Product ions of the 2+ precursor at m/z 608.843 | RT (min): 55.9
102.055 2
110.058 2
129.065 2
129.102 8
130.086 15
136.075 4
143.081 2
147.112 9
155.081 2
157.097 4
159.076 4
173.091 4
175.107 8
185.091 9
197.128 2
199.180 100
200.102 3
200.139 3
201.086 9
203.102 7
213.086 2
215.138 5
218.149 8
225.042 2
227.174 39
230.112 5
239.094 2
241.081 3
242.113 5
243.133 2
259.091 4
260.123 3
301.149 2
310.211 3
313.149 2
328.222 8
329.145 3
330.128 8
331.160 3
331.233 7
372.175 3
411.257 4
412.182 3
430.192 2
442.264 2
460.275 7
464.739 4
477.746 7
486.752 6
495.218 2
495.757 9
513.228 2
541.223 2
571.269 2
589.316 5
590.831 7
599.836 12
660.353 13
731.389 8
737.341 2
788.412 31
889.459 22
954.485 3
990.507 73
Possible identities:
- LITTGAAEELAK (99%)
Formula: C53H93N13O19
Calculated monoisotopic mass: 1215.6711 Da
Backbone bonds with an ion: 10 of 11
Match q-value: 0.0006
Measured neutral mass: 1215.671 Da
Stretches of unproven order: none
Ions assigned:
- 102.06: Imm-E
- 129.07: internal GA
- 129.10: y1-H2O
- 130.09: y1-NH3
- 143.08: internal AA
- 147.11: y1
- 159.08: internal TG
- 173.09: internal AE-CO
- 175.11: internal TT-CO
- 185.09: internal TT-H2O
- 197.13: internal IT-H2O
- 199.18: a2
- 200.10: internal GAA
- 200.14: y2-H2O
- 201.09: internal AE
- 203.10: internal TT
- 215.14: internal IT
- 218.15: y2
- 227.17: b2
- 230.11: internal TGA
- 241.08: internal EE-H2O
- 242.11: internal TTG-H2O
- 243.13: internal EL
- 259.09: internal EE
- 260.12: internal TTG
- 301.15: internal TGAA
- 310.21: b3-H2O
- 328.22: b3
- 329.15: internal GAAE
- 330.13: internal AEE
- 331.16: internal TTGA
- 331.23: y3
- 372.18: internal EEL
- 411.26: b4-H2O
- 442.26: y4-H2O
- 460.28: y4
- 486.75: y10-H2O^2
- 495.76: y10^2
- 589.32: y5
- 599.84: p-H2O^2
- 660.35: y6
- 731.39: y7
- 788.41: y8
- 889.46: y9
- 990.51: y10

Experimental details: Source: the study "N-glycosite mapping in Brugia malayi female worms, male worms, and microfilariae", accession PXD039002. Species of origin: Brugia malayi. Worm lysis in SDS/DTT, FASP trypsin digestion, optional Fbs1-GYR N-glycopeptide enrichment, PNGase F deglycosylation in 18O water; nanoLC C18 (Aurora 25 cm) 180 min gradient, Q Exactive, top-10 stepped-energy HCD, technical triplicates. Sample conditions: material: whole worms; time: adult female; treatment: PNGase F deglycosylation in 18O water; extract: total tryptic peptides (no enrichment). Cleaved with trypsin. These are HCD spectra acquired on Q Exactive.